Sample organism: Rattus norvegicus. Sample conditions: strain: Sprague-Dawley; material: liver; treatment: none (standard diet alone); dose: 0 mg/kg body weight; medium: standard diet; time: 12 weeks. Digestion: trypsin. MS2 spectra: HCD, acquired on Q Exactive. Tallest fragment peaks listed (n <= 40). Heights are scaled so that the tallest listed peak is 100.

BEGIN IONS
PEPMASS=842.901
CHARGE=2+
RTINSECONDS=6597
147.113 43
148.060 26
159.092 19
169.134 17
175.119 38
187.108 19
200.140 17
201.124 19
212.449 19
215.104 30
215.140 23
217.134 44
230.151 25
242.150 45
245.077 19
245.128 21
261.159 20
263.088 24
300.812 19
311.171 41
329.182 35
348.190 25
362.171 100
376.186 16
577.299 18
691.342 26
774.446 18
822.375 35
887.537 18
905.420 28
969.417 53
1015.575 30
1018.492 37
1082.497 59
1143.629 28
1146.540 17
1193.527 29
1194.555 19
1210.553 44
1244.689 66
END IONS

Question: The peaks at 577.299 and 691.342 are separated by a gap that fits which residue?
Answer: The residue mass of asparagine (N) is 114.043, which matches the gap of 114.043.

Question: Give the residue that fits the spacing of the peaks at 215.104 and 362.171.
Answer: Between the peaks lies a gap of 147.067, matching phenylalanine (F), for which the residue mass is 147.068.

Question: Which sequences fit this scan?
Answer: VDFLQLM[Oxidation]MNTQNSK
Confidence: high, 85%
Alternatives: n/a

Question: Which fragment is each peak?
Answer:
- y1, 147.113
- a2, 187.108
- b2, 215.104
- y3, 348.190
- b3, 362.171
- int. DFL, 376.186
- y5, 577.299
- y6, 691.342
- y7, 822.375
- y8-CH4SO, 905.420
- y8, 969.417
- y9, 1082.497
- y10-NH3, 1193.527
- y10, 1210.553